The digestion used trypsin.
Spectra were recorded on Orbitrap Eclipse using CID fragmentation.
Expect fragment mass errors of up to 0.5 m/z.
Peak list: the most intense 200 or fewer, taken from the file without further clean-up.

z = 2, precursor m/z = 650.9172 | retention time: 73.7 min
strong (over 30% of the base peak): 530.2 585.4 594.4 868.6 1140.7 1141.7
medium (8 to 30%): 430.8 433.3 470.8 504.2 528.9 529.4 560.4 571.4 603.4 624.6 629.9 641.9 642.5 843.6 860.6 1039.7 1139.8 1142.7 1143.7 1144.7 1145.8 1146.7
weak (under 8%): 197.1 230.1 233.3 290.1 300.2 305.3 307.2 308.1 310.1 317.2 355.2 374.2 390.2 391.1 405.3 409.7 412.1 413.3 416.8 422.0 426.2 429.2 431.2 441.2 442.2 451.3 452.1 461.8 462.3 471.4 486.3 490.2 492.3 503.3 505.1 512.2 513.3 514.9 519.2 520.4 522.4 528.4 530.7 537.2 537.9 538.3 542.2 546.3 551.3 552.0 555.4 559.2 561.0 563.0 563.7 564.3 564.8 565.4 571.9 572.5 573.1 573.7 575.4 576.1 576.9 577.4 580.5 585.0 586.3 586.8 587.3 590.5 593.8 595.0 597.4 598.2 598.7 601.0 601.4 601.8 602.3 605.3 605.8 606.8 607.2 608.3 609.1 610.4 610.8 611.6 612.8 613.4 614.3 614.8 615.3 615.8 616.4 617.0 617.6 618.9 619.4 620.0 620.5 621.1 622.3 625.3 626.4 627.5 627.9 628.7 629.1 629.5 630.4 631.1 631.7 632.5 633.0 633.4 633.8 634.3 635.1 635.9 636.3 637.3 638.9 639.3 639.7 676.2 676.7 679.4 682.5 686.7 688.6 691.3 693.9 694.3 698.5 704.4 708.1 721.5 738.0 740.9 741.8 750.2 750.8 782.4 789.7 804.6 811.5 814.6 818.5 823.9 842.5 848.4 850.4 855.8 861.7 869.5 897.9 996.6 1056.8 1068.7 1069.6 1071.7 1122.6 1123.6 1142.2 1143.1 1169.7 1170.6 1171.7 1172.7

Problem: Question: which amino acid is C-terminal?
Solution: Leucine or isoleucine, written L/I.

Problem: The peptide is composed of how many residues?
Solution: Peptide length = 9 residues.

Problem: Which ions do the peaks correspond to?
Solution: 698.5 y6+; 811.5 y7+ +L; 868.6 y8+ +G; 433.3 b1+ +[TMTpro]-Q; 490.2 b2+ +G; 603.4 b3+ +L; 704.4 b4+ +T; 860.6 b5+ +R; 430.8 b5++; 1056.8 b7+ +PV; 528.9 b7++; 1169.7 b8+ +I; 843.6 b5-NH3+; 1039.7 b7-NH3+; 405.3 a1+; 585.4 b3-H2O+ or b8++; 641.9 p-H2O++; 861.7 b5+ iso1; 869.5 y8+ iso1; 1170.6 b8+ iso1

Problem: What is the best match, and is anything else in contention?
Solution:
* [TMTpro]-QGLTRPVIL, very high